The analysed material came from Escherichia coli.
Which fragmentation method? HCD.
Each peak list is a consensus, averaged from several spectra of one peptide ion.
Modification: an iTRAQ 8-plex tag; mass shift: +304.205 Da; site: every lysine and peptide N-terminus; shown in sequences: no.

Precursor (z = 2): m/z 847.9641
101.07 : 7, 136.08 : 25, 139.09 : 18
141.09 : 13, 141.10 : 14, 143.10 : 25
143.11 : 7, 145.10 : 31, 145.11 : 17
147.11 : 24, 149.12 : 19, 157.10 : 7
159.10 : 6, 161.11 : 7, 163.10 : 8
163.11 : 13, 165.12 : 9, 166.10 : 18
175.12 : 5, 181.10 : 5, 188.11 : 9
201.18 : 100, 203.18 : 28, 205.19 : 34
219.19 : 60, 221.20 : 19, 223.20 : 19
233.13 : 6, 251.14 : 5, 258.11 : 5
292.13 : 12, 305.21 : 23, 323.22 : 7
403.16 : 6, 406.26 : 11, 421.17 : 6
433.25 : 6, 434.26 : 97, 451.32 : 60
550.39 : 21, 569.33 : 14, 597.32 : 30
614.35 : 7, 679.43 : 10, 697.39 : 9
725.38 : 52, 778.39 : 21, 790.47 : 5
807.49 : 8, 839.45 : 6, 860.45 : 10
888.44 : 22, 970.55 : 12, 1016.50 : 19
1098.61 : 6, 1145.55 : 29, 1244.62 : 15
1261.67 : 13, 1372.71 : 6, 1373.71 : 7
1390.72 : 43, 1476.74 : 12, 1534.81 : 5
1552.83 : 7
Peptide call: EYQYQEVK
P(correct): 0.99
Other contenders: none found
Chemical formula: C63[13C]14H119N17[15N]2O23; Theoretical neutral mass: 1693.9137 Da; Explained intensity: 44%; Bond coverage: 7 of 7; Source protein: Threonine--tRNA ligase (thrS, P0A8M3); Protein positions: 287-294; Order taken from the database: none
Fragment annotation: 434.26: b1; 451.32: y1; 725.38: b3; 597.32: b2; 1145.55: b6; 136.08: immonium Y; 305.21: tag ion; 888.44: b4; 550.39: y2; 1016.50: b5; 1244.62: b7; 569.33: a2; 1261.67: y7; 970.55: y5; 406.26: a1; 679.43: y3; 860.45: a4; 697.39: a3; 807.49: y4; 101.07: immonium Q; 403.16: internal YQE-18; 421.17: internal YQE; 839.45: p-17^2; 1098.61: y6; 790.47: y4-17